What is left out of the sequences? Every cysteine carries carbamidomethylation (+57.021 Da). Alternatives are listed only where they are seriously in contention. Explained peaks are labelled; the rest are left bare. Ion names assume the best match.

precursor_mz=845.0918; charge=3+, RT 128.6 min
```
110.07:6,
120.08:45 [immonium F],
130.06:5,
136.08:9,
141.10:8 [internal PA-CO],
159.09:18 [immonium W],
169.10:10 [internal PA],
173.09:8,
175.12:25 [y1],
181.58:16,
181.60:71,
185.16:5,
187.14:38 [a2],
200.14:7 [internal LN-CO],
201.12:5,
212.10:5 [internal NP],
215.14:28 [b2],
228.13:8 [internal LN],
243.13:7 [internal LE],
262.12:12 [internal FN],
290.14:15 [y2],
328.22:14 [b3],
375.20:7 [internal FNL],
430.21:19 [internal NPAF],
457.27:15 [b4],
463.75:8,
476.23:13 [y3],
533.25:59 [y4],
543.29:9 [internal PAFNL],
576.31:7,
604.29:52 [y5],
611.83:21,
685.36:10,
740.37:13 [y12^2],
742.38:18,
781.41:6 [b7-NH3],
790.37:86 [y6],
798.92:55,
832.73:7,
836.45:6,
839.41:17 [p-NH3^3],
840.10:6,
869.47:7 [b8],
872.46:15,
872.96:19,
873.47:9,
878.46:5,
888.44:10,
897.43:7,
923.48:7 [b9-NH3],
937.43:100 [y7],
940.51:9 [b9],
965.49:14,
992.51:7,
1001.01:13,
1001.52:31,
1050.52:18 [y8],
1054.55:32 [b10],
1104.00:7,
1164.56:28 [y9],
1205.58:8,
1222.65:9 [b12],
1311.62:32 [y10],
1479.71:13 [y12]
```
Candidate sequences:
  TLLELNNAANPAFNLFWAGWDR 99%
Molecular formula: C118H169N31O32
Mass error: -0.6 ppm
Matched intensity: 66%
Backbone bonds with an ion: 16 of 21
Protein match: Protease 1 (P15636)

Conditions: Organism of origin: Homo sapiens. Sample details: material: sural nerve tissue, fresh frozen; extract: RIPA buffer then 8 M urea, Bullet Blender; dose: 4700 µg tissue. Protease for the digest: trypsin. Spectra from Orbitrap Eclipse, fragmentation method HCD.